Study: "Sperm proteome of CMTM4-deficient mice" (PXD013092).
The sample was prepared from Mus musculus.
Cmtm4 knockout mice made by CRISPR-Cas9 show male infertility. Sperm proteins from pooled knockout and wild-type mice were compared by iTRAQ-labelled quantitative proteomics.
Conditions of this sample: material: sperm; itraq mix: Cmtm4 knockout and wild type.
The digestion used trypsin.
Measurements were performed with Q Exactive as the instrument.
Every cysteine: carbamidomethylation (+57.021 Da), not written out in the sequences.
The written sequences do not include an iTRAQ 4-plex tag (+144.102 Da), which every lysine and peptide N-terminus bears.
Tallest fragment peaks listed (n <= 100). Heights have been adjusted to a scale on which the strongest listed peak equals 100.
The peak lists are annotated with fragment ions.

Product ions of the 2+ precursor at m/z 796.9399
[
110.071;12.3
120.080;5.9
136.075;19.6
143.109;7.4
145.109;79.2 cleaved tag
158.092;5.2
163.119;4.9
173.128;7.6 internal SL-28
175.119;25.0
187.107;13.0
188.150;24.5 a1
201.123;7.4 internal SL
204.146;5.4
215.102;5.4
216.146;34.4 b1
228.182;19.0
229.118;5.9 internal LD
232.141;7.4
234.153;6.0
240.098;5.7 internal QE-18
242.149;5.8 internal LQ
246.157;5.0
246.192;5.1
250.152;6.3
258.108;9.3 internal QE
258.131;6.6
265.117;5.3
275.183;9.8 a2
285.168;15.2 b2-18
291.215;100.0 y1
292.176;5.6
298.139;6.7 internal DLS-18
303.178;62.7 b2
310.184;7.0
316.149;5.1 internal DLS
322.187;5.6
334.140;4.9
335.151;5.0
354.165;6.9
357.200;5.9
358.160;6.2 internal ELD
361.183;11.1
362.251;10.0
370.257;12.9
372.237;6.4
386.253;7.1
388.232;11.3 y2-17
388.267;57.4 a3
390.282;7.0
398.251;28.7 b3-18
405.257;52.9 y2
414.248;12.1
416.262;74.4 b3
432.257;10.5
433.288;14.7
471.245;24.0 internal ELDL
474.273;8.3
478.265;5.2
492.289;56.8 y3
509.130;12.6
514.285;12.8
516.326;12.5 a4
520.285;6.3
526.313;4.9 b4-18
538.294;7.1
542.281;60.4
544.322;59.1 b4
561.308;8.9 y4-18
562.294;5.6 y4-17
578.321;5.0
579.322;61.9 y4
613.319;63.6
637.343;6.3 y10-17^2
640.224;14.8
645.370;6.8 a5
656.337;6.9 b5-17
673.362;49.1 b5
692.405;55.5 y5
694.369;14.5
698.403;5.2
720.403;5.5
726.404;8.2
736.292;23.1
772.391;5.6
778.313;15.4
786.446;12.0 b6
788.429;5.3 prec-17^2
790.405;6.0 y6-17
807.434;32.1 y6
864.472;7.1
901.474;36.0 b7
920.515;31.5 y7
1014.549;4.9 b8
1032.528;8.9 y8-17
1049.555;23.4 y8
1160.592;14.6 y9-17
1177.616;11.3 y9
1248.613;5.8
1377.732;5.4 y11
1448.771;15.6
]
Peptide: ASLQELDLSSNK
Conf.: high
Not ruled out: none in contention
Modifications: only the fixed ones
Elemental formula: C62[13C]6H117N17[15N]2O24
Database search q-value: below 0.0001
Source protein: Ribonuclease inhibitor (Rnh1, Q91VI7)
Protein positions: 222-233
Protein's organism: Mus musculus
Order not fixed by the main ion series: none